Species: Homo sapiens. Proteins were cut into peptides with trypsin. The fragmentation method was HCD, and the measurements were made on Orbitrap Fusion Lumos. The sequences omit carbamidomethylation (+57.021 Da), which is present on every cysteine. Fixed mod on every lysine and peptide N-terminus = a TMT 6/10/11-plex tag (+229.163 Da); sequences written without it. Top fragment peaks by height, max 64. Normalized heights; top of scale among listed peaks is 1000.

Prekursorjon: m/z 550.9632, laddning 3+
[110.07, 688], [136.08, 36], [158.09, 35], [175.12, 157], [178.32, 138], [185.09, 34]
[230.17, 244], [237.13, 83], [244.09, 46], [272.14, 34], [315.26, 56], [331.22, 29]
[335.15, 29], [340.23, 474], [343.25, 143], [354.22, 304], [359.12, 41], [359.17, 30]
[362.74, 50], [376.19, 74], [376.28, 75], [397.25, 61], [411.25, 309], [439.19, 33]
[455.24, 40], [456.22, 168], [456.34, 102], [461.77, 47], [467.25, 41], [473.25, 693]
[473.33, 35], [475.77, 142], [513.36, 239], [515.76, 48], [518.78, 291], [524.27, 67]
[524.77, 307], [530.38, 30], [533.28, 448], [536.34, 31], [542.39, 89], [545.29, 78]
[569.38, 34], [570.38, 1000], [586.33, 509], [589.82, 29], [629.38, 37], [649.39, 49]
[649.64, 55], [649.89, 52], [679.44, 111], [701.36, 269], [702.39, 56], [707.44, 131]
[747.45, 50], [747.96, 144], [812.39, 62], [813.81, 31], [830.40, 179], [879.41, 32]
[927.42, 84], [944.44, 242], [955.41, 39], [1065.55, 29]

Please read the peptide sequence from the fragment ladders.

The neutral mass is 1649.868 Da for the 3+ precursor at m/z 550.9632.

y ladder from the C-terminus, baseline water + proton = 19.018:
y1 175.12: +156.10 = R
y3 376.19: +201.07 = a gap that fits N + S (order open)
y4 473.25: +97.06 = P
y5 586.33: +113.08 = L/I
y6 701.36: +115.03 = D
y7 830.40: +129.04 = E
y8 944.44: +114.04 = N
MH+ exceeds the last y ion by 706.44, corresponding to a gap of unknown composition

Start at 1.007 (a proton) and follow the b series from the N-terminus:
b1 343.25: +342.24 = L/I with the terminal +229.16
b2 456.34: +113.09 = L/I
b3 513.36: +57.02 = G
b4 570.38: +57.02 = G
b5 707.44: +137.06 = H
b(n) 1065.55: +358.11 = a gap of unknown composition

Partial sequence: LLGGHNEDLP<201.07>R. Read L as L or I.

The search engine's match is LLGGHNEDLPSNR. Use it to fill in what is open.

201.07 Da is SN, whose residues add up to 201.075.
Calculated mass 1649.869 Da; observed 1649.868 Da.

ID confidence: very strong, 99%
Ion assignments: [(175.12, "y1"), (376.19, "y3"), (473.25, "y4"), (237.13, "y4^2"), (586.33, "y5"), (701.36, "y6"), (830.40, "y7"), (944.44, "y8"), (343.25, "b1"), (456.34, "b2"), (513.36, "b3"), (570.38, "b4"), (707.44, "b5"), (354.22, "b5^2"), (411.25, "b6^2"), (475.77, "b7^2"), (1065.55, "b8"), (533.28, "b8^2"), (589.82, "b9^2"), (158.09, "y1-17"), (272.14, "y2-17"), (359.17, "y3-17"), (455.24, "y4-18"), (456.22, "y4-17"), (812.39, "y7-18"), (927.42, "y8-17"), (467.25, "b7-17^2"), (524.27, "b8-18^2"), (524.77, "b8-17^2"), (315.26, "a1"), (542.39, "a4"), (679.44, "a5"), (545.29, "precursor-17^3"), (185.09, "PS internal"), (244.09, "NE internal"), (359.12, "NED internal"), (110.07, "immonium H"), (230.17, "intact tag")]